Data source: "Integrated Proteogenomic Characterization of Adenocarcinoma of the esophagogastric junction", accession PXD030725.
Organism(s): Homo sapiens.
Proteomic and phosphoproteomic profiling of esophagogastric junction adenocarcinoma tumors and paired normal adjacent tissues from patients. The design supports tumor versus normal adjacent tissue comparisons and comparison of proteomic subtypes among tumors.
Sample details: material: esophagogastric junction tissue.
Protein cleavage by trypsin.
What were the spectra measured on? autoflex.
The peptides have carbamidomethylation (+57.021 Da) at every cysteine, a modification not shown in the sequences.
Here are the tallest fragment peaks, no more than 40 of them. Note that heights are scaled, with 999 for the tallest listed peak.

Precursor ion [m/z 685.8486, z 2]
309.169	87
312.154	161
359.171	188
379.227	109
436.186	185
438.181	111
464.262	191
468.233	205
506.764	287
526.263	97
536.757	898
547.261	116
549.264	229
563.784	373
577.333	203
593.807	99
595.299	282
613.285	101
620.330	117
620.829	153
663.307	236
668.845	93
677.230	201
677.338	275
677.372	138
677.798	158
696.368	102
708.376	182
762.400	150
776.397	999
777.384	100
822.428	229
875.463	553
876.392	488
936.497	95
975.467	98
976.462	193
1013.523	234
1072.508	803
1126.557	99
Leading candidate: MLNHVLNICEK
Estimated probability: 99%
Mods: only the fixed ones
Calculated monoisotopic mass: 1369.6846 Da
Bond coverage: 8 of 10
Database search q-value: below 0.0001
Protein's organism: Homo sapiens
Order taken from the database: C9-K11
Ions assigned: 776.397 -> y6+, 875.463 -> y7+, 563.784 -> y9++, 506.764 -> y8++, 595.299 -> b5+, 677.338 -> precursor-NH3++, 663.307 -> y5+, 822.428 -> b7+, 549.264 -> y4+, 464.262 -> int LNHV, 359.171 -> b3+, 436.186 -> y3+, 708.376 -> b6+, 620.829 -> y10++ 13C, 620.330 -> y10++, 1126.557 -> y9+